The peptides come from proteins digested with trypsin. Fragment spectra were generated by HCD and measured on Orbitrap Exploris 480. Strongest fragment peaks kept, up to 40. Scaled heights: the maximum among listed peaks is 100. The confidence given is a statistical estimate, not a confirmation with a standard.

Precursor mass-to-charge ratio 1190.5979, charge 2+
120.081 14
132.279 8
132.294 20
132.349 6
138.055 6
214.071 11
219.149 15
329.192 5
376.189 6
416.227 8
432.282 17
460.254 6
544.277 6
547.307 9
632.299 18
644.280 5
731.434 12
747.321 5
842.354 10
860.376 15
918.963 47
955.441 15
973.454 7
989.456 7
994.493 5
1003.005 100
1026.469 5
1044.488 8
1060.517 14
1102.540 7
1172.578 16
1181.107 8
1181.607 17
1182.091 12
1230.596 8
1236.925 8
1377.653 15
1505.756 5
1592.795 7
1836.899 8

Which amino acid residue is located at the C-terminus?
Arginine, symbol R.

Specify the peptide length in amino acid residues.
The peptide is 21 residues long.

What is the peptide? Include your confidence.
FLDPAPFSKFQLELDSESPGR (0.99)

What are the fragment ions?
329.192 (y3), 416.227 (y4), 632.299 (y6), 747.321 (y7), 989.456 (y9), 1102.540 (y10), 1230.596 (y11), 1377.653 (y12), 1505.756 (y13), 1592.795 (y14), 1836.899 (y16), 918.963 (y16++), 1003.005 (y18++), 1060.517 (y19++), 376.189 (b3), 544.277 (b5), 994.493 (y18-NH3++), 1181.607 (p-H2O++), 1182.091 (p-NH3++), 460.254 (internal PFSK), 120.081 (F immonium)

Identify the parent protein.
Gliding motility-associated lipoprotein GldB (Celly_2006, F0RDR7, Cellulophaga lytica), residues 259 to 279.

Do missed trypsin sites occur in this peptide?
The peptide has 1, after K9.